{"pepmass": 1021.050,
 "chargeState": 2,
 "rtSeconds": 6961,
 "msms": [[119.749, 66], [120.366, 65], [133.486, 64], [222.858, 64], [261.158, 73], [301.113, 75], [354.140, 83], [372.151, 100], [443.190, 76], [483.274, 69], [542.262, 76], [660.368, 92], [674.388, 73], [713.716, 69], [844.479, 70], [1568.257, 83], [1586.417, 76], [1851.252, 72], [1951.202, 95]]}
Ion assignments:
y2 +NK	261.158
y7	660.368
y9 +LA	844.479
b5	372.151
b6 +A	443.190
b7 +V	542.262
b5-18	354.140
internal-GGAD	301.113
Best hit: AGGADAVLLGADSVLASGGVVNK
Confidence: good, 90%
Molecular formula: C87H149N25O31
Explained intensity: 45%
Specificity: one end was not made by the enzyme
Residues the ladder does not order: A1-D5, L8-V14, L15-A16, S17-V21, N22-K23

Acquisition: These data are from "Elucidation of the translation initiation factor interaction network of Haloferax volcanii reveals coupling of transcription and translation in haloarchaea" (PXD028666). The origin of the sample is Haloferax volcanii. The sample: material: cytoplasmic extract, nickel affinity eluate; extract: His6-tag co-affinity isolation, tryptic digest. Digestion of the proteins employed trypsin. Instrument: LTQ Orbitrap Velos, HCD.